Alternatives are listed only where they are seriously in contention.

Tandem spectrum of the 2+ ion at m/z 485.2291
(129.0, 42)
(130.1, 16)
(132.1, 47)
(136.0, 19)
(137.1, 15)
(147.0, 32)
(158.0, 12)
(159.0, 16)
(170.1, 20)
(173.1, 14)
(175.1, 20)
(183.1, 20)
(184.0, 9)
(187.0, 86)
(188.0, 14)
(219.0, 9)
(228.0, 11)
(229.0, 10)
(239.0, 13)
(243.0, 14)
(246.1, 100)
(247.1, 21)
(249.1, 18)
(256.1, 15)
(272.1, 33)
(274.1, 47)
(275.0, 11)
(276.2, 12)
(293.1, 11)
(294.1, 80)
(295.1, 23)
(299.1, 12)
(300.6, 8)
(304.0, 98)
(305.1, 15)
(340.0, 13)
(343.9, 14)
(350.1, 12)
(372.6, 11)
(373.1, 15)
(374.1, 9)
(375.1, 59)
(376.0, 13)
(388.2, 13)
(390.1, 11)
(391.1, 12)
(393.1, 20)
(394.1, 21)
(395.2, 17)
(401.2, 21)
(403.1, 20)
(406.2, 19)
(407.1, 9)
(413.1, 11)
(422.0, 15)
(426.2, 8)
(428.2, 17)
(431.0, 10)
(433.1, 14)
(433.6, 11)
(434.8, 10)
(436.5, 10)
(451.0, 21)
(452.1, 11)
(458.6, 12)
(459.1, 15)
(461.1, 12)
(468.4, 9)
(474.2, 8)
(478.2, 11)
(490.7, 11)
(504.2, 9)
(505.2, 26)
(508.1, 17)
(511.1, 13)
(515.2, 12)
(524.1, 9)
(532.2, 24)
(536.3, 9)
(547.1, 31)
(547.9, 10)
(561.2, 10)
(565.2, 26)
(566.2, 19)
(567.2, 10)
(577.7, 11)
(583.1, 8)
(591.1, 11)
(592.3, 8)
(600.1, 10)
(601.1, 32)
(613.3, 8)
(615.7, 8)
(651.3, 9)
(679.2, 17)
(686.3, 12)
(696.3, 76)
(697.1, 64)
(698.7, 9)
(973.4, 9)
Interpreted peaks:
129.0: y1-H2O
147.0: y1
159.0: immonium W
246.1: a2
256.1: b2-H2O
274.1: b2
294.1: y2
375.1: y3-H2O
376.0: y3-H2O+i
393.1: y3
565.2: y5
679.2: y6-NH3
696.3: y6
Assignment: SWMGDVFK
Match confidence: 0.99
Modified residues: none | Formula: C45H64N10O12S | Monoisotopic mass: 968.4426 Da | Error: +1.1 ppm | Matched intensity: 27% | Cleavages seen: 5 of 7 | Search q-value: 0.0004 | Source protein: Chromosome segregation ATPase-like protein (Tery_1496, Q115P1) | Position in protein: 902-909

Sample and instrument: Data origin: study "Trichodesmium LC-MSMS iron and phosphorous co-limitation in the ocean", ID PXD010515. The sample originates from Trichodesmium erythraeum IMS101. The sample was digested using trypsin. Data were collected on Orbitrap Fusion. The fragment scans are low resolution (about ±0.5 m/z).